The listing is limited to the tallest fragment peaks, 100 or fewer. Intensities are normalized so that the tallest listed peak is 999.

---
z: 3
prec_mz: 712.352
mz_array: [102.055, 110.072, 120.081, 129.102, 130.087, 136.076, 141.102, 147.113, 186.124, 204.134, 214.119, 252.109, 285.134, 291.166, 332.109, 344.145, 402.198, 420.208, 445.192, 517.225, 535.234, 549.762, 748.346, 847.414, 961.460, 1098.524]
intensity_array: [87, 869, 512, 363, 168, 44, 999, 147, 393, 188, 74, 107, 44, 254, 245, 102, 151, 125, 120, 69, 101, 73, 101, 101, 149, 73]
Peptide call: [Carbamidomethyl]-KTDDIIFFHNVNVDESGK [likely, 80%]
Neutral mass: 2134.034 Da
Fragment matches:
- 110.07: imm(H)
- 120.08: imm(F)
- 186.12: b1
- 129.10: y1-18
- 291.17: y3
- 332.11: internal TDD
- 204.13: y2
- 130.09: y1-17
- 402.20: b3
- 961.46: y9
- 147.11: y1
- 420.21: y4
- 445.19: internal TDDI
- 252.11: internal HN
- 344.15: internal DDI
- 847.41: y8
- 535.23: y5
- 748.35: y7
- 102.06: imm(E)
- 214.12: internal NV
- 549.76: y10^2
- 1098.52: y10
- 517.23: b4
- 285.13: internal FH

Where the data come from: The sample was obtained from Rattus norvegicus. Sample conditions: method: nanoLC-MS/MS, data-dependent acquisition, label-free. The protease used was trypsin.